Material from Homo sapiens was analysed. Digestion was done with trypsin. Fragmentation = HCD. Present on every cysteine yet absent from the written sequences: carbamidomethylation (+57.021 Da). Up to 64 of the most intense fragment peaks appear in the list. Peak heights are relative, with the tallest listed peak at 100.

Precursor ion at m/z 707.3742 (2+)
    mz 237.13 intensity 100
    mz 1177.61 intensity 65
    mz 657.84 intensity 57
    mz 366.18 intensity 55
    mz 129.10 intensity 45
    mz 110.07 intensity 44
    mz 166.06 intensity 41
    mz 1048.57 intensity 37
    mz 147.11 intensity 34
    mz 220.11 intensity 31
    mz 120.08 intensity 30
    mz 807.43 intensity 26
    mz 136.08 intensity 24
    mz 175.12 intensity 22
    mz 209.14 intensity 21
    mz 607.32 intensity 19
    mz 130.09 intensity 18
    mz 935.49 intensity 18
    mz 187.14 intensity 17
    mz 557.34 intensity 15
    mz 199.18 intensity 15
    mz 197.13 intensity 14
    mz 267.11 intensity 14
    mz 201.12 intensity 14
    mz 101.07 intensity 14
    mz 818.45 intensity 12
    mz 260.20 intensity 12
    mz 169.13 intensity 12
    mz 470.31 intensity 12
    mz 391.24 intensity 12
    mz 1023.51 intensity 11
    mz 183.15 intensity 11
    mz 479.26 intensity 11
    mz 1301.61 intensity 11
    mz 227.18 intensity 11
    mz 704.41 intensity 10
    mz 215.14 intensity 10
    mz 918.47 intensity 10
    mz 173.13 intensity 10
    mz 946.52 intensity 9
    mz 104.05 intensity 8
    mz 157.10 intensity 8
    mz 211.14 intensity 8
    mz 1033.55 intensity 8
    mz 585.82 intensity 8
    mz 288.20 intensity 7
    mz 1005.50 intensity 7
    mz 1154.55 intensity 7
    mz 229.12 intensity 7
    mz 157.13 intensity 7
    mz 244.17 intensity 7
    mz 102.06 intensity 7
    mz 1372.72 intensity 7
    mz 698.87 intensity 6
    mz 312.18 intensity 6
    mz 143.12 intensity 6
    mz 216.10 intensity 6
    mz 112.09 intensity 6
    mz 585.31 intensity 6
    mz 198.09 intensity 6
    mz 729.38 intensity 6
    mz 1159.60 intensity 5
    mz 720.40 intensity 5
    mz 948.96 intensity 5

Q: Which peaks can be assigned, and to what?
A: 101.07 is Q immonium, 102.06 is E immonium, 104.05 is M immonium, 110.07 is H immonium, 129.10 is y1-H2O, 130.09 is y1-NH3, 147.11 is y1, 173.13 is int SL-CO, 198.09 is int QS-H2O, 201.12 is int SL, 209.14 is a2, 216.10 is int QS, 237.13 is b2, 260.20 is y2, 267.11 is int HE, 366.18 is b3, 391.24 is y3, 479.26 is b4, 607.32 is b5, 657.84 is y11²⁺, 698.87 is parent-NH3²⁺, 720.40 is y6, 807.43 is b7, 918.47 is y8-NH3, 935.49 is y8, 1005.50 is b9-H2O, 1023.51 is b9, 1048.57 is y9, 1154.55 is b10, 1159.60 is y10-H2O, 1177.61 is y10

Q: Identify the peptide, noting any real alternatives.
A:
  VHELQSLSEMLK: 99%